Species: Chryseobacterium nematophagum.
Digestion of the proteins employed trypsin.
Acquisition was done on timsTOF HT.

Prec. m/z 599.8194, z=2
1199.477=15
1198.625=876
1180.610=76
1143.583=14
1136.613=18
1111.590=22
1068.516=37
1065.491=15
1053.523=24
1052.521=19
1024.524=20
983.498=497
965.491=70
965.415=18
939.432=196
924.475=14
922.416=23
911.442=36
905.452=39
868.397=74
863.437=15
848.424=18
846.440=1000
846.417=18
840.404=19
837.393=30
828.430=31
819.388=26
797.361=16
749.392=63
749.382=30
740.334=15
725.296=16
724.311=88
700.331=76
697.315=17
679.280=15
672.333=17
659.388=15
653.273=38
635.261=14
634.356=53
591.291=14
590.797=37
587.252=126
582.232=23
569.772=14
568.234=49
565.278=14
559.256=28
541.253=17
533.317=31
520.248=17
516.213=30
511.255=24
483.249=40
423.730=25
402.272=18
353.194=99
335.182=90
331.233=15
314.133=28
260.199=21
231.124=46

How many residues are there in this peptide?
The peptide has 11 residues.

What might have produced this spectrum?
SKHPDTMAAIK
Probability correct: 99%

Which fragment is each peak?
260.199 → y2
331.233 → y3
402.272 → y4
533.317 → y5
634.356 → y6
749.382 → y7
846.440 → y8
423.730 → y8²⁺
983.498 → y9
1111.590 → y10
353.194 → b3
565.278 → b5
797.361 → b7
868.397 → b8
939.432 → b9
1052.521 → b10
828.430 → y8-H2O
965.491 → y9-H2O
483.249 → y9-H2O²⁺
335.182 → b3-H2O
922.416 → b9-NH3
840.404 → a8
911.442 → a9
1024.524 → a10
591.291 → precursor-NH3²⁺
1198.625 → precursor
314.133 → internal PDT
516.213 → internal PDTMA
587.252 → internal PDTMAA
1053.523 → b10 M+1

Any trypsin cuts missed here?
Missed sites: 1, after K2.

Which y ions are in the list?
y2, y3, y4, y5, y6, y7, y8, y9 and y10.

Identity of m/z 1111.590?
The signal at m/z 1111.590 corresponds to y10, namely the last 10 residues (KHPDTMAAIK), charge 1+.

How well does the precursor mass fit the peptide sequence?
+5.5 ppm, based on a calculated m/z of 599.8161.